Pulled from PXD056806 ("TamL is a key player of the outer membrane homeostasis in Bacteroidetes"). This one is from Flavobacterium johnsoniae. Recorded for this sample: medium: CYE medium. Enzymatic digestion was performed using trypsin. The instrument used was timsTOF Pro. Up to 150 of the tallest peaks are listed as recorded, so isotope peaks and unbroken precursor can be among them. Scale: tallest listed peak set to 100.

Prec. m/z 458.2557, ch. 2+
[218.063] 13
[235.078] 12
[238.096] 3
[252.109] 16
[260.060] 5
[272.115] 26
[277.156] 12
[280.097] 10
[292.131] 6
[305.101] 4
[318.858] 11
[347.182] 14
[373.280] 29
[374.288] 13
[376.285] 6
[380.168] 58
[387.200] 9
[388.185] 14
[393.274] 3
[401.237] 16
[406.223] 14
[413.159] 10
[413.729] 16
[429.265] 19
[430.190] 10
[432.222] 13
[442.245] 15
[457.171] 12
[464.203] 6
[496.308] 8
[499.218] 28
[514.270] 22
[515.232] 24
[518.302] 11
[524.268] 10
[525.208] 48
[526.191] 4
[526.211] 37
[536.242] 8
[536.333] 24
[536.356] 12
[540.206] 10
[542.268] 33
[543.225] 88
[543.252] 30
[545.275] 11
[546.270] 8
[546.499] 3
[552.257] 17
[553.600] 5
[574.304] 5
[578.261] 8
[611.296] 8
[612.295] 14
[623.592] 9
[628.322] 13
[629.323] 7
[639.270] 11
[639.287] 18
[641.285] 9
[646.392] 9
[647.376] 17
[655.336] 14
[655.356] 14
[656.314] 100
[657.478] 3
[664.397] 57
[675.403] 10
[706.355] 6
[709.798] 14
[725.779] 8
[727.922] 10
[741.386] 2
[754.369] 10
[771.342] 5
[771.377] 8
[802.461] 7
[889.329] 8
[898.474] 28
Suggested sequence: NHQYLIK
Confidence in the match: 0.95
Competing matches: nothing close
PTMs: none; Elemental formula: C42H66N12O11; Theoretical neutral mass: 914.4974 Da; Explained intensity: 43%; Bond coverage: 5 of 6; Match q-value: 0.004; Protein: Glutamate--tRNA ligase (gltX, A5FL73); Observed mass: 914.497 Da; Termini: one end was not made by the enzyme
Ions assigned:
b5	656.314
b4	543.225
b3	380.168
y5	664.397
HQYL internal	542.268
y3	373.280
b4++	272.115
y4	536.333
a4	515.232
b5-NH3	639.287
y5-NH3	647.376
b2	252.109
y6++	401.237
y3 isotope	374.288
a5	628.322
b2-NH3	235.078
a5 isotope	629.323